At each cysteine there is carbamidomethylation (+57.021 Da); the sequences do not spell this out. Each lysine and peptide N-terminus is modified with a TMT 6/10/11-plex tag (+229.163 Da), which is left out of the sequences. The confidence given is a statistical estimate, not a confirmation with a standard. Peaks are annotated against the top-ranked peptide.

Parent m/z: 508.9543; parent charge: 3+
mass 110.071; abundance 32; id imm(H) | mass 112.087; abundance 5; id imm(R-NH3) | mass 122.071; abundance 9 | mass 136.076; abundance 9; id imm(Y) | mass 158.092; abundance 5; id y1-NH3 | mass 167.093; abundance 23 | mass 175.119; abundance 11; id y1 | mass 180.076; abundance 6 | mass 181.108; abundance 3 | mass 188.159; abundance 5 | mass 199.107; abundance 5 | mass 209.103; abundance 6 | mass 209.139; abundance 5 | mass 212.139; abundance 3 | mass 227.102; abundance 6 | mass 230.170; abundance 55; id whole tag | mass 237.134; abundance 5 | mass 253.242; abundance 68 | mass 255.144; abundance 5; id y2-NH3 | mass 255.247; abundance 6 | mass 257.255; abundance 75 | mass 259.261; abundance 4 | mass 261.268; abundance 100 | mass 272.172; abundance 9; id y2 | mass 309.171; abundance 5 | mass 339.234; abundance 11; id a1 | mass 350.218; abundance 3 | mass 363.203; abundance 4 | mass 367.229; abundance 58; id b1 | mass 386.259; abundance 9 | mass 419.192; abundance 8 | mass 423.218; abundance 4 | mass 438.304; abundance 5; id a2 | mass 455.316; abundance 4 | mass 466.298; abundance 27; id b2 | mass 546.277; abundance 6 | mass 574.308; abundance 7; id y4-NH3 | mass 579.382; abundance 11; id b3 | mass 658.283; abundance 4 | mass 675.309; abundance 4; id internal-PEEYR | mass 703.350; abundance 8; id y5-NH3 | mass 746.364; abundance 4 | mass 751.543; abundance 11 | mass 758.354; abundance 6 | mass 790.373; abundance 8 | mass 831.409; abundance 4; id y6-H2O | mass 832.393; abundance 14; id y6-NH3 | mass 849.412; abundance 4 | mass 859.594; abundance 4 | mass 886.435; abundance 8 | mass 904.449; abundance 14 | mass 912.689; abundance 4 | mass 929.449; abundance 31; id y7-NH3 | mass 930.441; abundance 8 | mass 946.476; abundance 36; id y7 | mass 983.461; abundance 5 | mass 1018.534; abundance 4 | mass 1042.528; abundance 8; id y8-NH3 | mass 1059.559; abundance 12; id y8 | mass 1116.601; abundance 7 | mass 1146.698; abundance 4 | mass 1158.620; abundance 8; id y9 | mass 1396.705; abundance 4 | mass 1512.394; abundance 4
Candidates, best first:
1. HVLPEEYRPR - firm, 99%
Chemical formula: C66[13C]4H110N19[15N]O18; Monoisotopic mass: 1523.8412 Da; Mass error: -0.1 ppm; Share of listed intensity explained: 44%; Backbone bonds with an ion: 5 of 9; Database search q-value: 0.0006; Protein match: Actin-modulator (MGAL_10B082711, A0A8B6HGI4); Position in protein: 159-168; Neutral mass: 1523.841 Da

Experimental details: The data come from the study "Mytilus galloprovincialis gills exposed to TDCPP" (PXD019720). The sample originates from Mytilus galloprovincialis. The proteins had been digested by trypsin. The spectra were recorded on LTQ Orbitrap Elite.